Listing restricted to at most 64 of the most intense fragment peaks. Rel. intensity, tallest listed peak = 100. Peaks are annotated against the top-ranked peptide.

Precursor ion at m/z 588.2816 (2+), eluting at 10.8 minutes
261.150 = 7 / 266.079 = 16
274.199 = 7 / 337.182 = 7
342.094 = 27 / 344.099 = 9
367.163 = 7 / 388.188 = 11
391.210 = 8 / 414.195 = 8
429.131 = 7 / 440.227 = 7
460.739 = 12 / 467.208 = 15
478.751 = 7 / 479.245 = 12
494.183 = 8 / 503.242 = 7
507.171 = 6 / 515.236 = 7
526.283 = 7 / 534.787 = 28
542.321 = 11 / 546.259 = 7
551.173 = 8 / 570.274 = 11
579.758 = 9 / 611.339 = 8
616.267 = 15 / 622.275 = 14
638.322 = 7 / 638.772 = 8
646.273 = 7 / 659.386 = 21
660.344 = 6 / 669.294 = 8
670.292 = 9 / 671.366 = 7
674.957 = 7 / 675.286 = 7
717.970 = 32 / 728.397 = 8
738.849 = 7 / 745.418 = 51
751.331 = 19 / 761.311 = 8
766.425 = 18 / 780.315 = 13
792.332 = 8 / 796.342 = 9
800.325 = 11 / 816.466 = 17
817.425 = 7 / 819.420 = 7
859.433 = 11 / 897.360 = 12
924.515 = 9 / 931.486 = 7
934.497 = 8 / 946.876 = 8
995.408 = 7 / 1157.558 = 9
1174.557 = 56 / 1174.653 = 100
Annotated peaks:
342.094	b3-H2O
515.236	y10-NH3++
579.758	precursor-NH3++
728.397	y7-NH3
745.418	y7
816.466	y8
931.486	y9
Match: EDDASGNNLLK, good
Modified residues: none
Monoisotopic mass: 1174.5466 Da
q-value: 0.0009
Precursor neutral mass: 1174.549 Da
Order not shown by the fragments: E1-D2, S5-K11

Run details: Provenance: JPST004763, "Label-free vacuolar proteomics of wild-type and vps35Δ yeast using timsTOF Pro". Source organism: Saccharomyces cerevisiae. Experimental condition: strain: BY4741; material: isolated vacuoles; genotype: vps35 deletion; time: stationary phase. Digestion of the proteins employed trypsin. MS used: timsTOF Pro.